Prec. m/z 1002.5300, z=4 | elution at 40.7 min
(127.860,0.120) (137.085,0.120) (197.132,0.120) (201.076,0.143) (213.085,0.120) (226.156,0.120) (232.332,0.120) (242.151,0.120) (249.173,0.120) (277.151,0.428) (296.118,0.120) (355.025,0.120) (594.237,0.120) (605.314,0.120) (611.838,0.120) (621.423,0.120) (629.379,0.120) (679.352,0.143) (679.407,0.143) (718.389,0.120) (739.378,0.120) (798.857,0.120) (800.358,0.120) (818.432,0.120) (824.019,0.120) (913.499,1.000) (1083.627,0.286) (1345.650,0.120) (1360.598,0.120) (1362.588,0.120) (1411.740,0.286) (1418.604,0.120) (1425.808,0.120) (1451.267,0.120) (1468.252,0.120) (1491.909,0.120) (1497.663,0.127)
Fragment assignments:
277.151: b2+
913.499: y8+
1468.252: y28++
Best candidate: IYVISAAPEQLPILIEDASRSDAEAEAAGLPVVNLDTR
Conf.: 0.60

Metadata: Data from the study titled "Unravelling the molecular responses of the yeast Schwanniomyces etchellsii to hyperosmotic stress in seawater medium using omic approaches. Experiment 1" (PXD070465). Conditions of this sample: organism: Schwanniomyces etchellsii; strain: CECT 11406; material: yeast cells. Digestion was done with trypsin. MS instrument: TripleTOF 6600+.